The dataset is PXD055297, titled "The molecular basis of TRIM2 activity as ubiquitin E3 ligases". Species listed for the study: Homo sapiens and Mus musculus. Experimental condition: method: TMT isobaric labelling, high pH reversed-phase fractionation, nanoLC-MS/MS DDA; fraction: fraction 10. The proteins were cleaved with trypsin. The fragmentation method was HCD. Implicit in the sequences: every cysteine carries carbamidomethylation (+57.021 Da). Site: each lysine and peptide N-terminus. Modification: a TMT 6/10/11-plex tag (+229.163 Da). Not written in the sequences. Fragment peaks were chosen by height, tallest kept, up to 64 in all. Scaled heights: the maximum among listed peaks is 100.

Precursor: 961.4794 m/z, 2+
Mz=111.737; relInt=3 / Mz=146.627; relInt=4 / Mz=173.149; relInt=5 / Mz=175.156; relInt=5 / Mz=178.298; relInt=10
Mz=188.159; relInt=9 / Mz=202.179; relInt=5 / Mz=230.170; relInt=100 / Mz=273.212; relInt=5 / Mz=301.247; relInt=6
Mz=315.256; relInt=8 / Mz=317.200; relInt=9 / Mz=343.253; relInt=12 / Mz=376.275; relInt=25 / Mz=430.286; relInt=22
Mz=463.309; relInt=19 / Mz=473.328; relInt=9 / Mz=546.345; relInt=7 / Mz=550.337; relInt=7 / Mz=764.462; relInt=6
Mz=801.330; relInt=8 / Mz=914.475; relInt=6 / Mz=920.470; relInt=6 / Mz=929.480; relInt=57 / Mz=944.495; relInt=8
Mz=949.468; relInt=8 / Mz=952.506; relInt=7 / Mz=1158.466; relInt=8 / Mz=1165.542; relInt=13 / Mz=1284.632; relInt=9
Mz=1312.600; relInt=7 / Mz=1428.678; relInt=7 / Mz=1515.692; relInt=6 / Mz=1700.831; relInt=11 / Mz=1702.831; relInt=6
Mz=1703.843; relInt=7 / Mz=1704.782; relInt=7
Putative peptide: LSSSESEESFM[Oxidation]SK, very high
Molecular formula: C75[13C]8H134N16[15N]2O31S | Theoretical neutral mass: 1920.9392 Da | Mass error: +2.6 ppm | Explained intensity: 64% | Cleavages seen: 7 of 12 | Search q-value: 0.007 | From protein: Remodeling and spacing factor 1 (Rsf1, E9PWW9) | Taxon: Mus musculus | Residues whose order the peaks leave open: S3-E7, E8-S9
Peak labels: 376.275 = y1, 463.309 = y2, 343.253 = b1, 430.286 = b2, 949.468 = b7, 1165.542 = b9, 1312.600 = b10, 546.345 = y3-CH4SO, 1428.678 = y11-CH4SO, 1515.692 = y12-CH4SO, 315.256 = a1, 929.480 = precursor-CH4SO++, 230.170 = cleaved tag